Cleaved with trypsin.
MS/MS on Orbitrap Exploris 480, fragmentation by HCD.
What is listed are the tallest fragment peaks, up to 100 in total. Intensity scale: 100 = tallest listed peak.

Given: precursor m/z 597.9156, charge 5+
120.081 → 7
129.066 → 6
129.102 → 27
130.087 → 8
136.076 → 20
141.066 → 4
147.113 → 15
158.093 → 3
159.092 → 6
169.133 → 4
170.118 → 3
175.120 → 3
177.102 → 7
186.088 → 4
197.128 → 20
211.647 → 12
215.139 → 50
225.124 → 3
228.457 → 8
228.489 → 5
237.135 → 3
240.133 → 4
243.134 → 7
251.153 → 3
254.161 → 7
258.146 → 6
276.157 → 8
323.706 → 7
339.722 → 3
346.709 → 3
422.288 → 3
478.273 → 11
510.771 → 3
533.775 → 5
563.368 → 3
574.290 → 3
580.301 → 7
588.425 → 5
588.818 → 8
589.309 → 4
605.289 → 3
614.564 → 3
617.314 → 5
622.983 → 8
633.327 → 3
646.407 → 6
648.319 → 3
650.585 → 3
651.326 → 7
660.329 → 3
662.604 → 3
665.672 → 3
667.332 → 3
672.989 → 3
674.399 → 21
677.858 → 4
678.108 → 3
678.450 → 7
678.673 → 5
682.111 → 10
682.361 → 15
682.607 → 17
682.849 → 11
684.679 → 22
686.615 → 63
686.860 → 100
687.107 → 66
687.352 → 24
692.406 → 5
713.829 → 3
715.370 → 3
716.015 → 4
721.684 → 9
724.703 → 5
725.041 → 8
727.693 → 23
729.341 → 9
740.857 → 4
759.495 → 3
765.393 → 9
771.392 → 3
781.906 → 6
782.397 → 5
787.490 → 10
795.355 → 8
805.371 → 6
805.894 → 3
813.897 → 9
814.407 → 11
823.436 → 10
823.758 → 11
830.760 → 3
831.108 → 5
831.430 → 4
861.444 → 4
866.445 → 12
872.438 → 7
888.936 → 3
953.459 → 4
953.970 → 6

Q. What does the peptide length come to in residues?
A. Number of residues: 26.

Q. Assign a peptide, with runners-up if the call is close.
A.
1. ELPRPVLEGQQSERTPNNRPDAPKEK: 99%

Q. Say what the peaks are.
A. 147.11 (y1), 276.16 (y2), 251.15 (y4²⁺), 633.33 (y11²⁺), 580.30 (y15³⁺), 622.98 (y16³⁺), 665.67 (y17³⁺), 684.68 (y18³⁺), 727.69 (y19³⁺), 765.39 (y20³⁺), 830.76 (y22³⁺), 243.13 (b2), 692.41 (b6), 346.71 (b6²⁺), 861.44 (b23³⁺), 129.10 (y1-H2O), 130.09 (y1-NH3), 258.15 (y2-H2O), 225.12 (b2-H2O), 478.27 (b4-H2O), 240.13 (b4-NH3²⁺), 674.40 (b6-H2O), 787.49 (b7-H2O), 215.14 (a2), 563.37 (int. PRPVL)